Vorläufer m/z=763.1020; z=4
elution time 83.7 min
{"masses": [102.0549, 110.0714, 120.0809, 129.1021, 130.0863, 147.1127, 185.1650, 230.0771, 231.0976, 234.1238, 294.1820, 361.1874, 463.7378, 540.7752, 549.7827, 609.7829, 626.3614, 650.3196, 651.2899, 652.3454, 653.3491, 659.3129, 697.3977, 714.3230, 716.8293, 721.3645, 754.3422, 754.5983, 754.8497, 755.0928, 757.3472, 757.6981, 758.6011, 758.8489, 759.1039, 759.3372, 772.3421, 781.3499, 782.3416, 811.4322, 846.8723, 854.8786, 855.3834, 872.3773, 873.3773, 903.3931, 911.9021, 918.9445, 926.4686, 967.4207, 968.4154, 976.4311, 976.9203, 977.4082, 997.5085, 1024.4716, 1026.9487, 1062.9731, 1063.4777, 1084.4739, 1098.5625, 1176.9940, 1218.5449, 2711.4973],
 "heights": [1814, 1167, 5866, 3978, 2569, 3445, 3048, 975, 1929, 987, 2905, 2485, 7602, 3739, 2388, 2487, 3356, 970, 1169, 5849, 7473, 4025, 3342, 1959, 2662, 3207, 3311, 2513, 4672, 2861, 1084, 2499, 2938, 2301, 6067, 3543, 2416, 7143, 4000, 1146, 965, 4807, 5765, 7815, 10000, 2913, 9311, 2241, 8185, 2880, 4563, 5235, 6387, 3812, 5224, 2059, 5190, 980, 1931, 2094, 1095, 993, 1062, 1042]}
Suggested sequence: VLREQAGGDATENFEDVGHSTDAREMSK 0.99
Modified residues: none | Calculated mass: 3048.3843 Da | Precursor mass error: -1.8 ppm | Order taken from the database: V1-Q5, G18-H19, S20-D22, R24-S27
Matched peaks: {"102.0549": "immonium E", "110.0714": "immonium H", "120.0809": "immonium F", "129.1021": "y1-H2O", "130.0863": "y1-NH3", "147.1127": "y1", "185.1650": "a2", "230.0771": "internal GGD", "231.0976": "internal TE", "361.1874": "y6^2", "463.7378": "b9^2", "540.7752": "b11-H2O^2", "549.7827": "b11^2", "609.7829": "y11^2", "626.3614": "b5", "650.3196": "y5", "651.2899": "y17^3", "659.3129": "y12^2", "697.3977": "b6", "716.8293": "y13^2", "721.3645": "y6", "758.6011": "parent-H2O^4", "758.8489": "parent-NH3^4", "759.1039": "parent-NH3^4 isotope", "772.3421": "y14-H2O^2", "781.3499": "y14^2", "811.4322": "b8", "854.8786": "y15^2", "855.3834": "y15^2 isotope", "903.3931": "y16-NH3^2", "911.9021": "y16^2", "926.4686": "b9", "967.4207": "y17-H2O^2", "968.4154": "b27^3", "976.4311": "y17^2", "997.5085": "b10", "1024.4716": "y9", "1026.9487": "y18^2", "1098.5625": "b11", "1176.9940": "y22^2", "1218.5449": "y11"}

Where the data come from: Sampled organism(s): Homo sapiens. Experimental condition: method: Q Exactive, LC-MS/MS. Fragmentation was done with HCD.